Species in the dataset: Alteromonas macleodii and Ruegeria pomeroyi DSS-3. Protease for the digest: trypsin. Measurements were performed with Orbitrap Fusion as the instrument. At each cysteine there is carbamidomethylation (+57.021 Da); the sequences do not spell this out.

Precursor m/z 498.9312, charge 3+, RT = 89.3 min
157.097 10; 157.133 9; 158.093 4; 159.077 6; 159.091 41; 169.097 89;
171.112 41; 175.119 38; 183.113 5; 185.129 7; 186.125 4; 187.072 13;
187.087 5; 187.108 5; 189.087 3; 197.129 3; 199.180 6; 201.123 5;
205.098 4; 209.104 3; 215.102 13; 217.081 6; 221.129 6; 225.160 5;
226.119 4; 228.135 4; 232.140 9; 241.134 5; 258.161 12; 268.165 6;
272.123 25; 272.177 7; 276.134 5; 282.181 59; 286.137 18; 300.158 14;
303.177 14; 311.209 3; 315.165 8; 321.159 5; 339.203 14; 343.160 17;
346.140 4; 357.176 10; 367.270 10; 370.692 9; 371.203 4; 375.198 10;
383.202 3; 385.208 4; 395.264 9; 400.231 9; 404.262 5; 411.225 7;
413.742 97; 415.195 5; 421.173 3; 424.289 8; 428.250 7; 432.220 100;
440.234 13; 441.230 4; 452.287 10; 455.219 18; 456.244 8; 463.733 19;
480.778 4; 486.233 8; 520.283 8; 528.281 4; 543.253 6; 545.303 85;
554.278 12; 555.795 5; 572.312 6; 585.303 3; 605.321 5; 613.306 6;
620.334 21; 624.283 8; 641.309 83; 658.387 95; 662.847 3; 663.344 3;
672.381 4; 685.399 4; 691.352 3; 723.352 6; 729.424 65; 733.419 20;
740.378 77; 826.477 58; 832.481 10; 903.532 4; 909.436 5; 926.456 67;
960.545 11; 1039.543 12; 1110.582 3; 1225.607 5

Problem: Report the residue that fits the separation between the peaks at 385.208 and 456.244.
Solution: The gap equals 71.036 and corresponds to alanine (A), which has a residue mass of 71.037.

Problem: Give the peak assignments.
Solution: 175.119 is y1 +R, 232.140 is y2 +G, 303.177 is y3 +A, 440.234 is y4 +H, 554.278 is y5 +N, 641.309 is y6 +S, 321.159 is y6^2, 740.378 is y7 +V, 370.692 is y7^2, 926.456 is y8 +W, 463.733 is y8^2, 1039.543 is y9 +L, 1110.582 is y10 +A, 555.795 is y10^2, 1225.607 is y11 +D, 613.306 is y11^2, 662.847 is y12^2 +V, 691.352 is y13^2 +G, 171.112 is b2 +LG, 385.208 is b4 +VD, 456.244 is b5 +A, 158.093 is y1-NH3, 624.283 is y6-NH3, 723.352 is y7-NH3, 909.436 is y8-NH3, 455.219 is y8-NH3^2, 428.250 is a5, 272.123 is internal-GVD, 286.137 is internal-VDA, 343.160 is internal-GVDA, 486.233 is internal-DALW, 159.091 is W immonium, 663.344 is y12^2 isotope

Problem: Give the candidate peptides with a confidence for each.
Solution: LGVDALWVSNHAGR (prob. 99%)
Likely co-fragmented peptide: GLPALLGAER, 2+, precursor 498.79. Ions: 268.165 is b3, 339.203 is b4, 375.198 is y3, 432.220 is y4, 452.287 is b5, 545.303 is y5, 658.387 is y6, 729.424 is y7, 826.477 is y8